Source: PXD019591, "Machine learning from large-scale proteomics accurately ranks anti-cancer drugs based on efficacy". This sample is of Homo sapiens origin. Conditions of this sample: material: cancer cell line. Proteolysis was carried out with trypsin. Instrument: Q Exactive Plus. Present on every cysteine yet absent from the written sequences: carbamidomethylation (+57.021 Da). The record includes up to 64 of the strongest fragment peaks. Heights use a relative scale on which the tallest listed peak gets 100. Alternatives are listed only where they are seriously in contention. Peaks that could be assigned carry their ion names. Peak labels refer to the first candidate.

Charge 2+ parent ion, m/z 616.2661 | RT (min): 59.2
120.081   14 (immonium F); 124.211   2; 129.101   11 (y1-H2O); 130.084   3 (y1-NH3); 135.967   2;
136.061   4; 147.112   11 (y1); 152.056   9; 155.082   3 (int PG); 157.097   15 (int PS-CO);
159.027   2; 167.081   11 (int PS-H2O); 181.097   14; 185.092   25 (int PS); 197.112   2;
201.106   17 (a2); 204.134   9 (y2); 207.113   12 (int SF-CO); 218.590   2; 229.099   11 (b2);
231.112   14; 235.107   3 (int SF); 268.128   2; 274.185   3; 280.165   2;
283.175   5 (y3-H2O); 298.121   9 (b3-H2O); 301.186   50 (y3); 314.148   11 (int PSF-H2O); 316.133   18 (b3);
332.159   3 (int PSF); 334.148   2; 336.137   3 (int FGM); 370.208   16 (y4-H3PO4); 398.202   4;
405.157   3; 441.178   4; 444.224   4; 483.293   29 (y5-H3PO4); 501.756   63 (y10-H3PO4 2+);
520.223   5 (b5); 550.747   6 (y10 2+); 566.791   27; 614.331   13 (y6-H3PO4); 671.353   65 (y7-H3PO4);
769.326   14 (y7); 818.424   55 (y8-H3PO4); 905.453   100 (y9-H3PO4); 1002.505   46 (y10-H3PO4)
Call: MPSFGMLS[Phospho]PGK (99%)
Modifications: phosphorylation on S8
Calculated monoisotopic mass: 1230.5178 Da
Precursor mass error: -0.1 ppm
Backbone bonds with an ion: 8 of 10
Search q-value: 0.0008
Source protein: Protein AHNAK2 (AHNAK2, Q8IVF2)
Protein positions: 4470-4480
Protein's organism: Homo sapiens
Measured neutral mass: 1230.518 Da